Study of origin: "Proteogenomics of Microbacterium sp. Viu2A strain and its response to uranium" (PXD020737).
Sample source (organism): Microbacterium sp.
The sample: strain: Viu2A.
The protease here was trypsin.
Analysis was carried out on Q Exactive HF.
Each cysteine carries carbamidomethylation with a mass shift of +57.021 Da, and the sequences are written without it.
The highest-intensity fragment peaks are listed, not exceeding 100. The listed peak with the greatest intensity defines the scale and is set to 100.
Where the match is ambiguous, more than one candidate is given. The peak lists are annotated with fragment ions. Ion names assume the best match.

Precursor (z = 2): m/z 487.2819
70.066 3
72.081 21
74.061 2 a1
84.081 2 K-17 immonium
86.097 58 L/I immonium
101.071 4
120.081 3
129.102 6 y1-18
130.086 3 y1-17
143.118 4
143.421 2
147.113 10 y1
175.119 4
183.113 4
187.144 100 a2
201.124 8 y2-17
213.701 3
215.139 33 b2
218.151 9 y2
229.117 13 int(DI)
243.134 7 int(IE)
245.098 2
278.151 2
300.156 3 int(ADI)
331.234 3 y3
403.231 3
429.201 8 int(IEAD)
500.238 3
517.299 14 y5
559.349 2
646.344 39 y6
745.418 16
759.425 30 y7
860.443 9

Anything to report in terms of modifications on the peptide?
No reportable modification.

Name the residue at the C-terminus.
K, lysine.

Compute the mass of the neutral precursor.
Taking the proton mass 1.00728 off the m/z and then multiplying by 2 gives 972.549 Da.

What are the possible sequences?
TLIEADIAK
Chance of being right: 99%
Also possible: none found

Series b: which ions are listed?
b2.

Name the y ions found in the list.
y1, y2, y3, y5, y6 and y7.

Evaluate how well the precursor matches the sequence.
Taking 487.2819 as the calculated m/z, the error equals +0.1 ppm.